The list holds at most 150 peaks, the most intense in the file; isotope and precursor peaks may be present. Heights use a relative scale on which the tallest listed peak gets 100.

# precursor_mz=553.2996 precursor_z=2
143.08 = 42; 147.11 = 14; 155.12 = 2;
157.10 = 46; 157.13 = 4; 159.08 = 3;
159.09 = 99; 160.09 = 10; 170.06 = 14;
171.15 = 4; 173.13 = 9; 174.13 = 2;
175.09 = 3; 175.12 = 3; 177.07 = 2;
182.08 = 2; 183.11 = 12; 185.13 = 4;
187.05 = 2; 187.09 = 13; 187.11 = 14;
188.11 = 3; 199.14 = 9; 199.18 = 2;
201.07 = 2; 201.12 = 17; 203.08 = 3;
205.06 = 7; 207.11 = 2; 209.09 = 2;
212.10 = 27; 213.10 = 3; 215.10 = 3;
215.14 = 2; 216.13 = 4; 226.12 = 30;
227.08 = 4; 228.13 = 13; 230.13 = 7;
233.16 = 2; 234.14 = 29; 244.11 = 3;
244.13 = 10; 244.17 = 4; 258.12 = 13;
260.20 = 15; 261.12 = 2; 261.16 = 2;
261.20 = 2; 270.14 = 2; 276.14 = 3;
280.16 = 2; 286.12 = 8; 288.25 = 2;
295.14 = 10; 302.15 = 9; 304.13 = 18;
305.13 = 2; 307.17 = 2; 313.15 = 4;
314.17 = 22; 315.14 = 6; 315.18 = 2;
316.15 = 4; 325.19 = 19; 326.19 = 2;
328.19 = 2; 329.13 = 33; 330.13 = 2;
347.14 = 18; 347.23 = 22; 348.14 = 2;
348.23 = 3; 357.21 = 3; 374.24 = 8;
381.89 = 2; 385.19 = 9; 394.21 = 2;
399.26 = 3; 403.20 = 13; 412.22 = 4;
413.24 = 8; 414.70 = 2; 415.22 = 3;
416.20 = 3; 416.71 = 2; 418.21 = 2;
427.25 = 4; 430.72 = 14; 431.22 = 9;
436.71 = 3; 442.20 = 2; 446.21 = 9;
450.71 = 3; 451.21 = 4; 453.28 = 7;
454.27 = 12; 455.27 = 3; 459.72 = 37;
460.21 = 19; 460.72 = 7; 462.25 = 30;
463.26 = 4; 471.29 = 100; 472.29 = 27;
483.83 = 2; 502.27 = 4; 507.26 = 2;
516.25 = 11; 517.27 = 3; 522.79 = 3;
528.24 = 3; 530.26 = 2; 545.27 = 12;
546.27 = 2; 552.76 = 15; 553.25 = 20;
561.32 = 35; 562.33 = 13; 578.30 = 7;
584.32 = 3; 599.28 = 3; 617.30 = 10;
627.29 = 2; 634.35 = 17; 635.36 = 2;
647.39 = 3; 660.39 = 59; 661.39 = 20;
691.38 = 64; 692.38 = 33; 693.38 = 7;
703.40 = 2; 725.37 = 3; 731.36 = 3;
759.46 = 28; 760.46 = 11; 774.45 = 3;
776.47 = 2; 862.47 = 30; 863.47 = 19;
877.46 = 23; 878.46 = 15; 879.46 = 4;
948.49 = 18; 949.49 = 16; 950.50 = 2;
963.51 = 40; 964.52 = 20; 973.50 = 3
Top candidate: (+43.01)-VTCVVVDISK (fairly high)
Modifications: carbamylation on the N-terminus
Chemical formula: C47H84N12O16S
Calculated mass: 1104.5849 Da
Mass error: -0.2 ppm
Explained intensity: 37%
Observed mass: 1104.585 Da
Order taken from the database: none
Fragment annotation:
147.11 y1
234.14 y2
347.23 y3
462.25 y4
561.32 y5
660.39 y6
759.46 y7
862.47 y8
963.51 y9
143.08 b1
244.13 b2
347.14 b3
446.21 b4
545.27 b5
226.12 b2-18
329.13 b3-18
216.13 a2
418.21 a4
286.12 TCV-18 internal
302.15 CVV internal
304.13 TCV internal
314.17 VVD internal
316.15 DIS internal
403.20 TCVV internal
413.24 VVVD internal
415.22 VDIS internal
427.25 VVDI internal
305.13 TCV internal M+1
315.18 VVD internal M+1
330.13 b3-18 M+1
348.14 b3 M+1
348.23 y3 M+1
463.26 y4 M+1
546.27 b5 M+1
562.33 y5 M+1
661.39 y6 M+1
760.46 y7 M+1
964.52 y9 M+1

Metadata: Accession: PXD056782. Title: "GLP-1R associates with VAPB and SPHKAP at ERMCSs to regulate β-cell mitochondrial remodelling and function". This one is from Rattus norvegicus. The proteins had been digested by trypsin. Spectra from Q Exactive, fragmentation method HCD.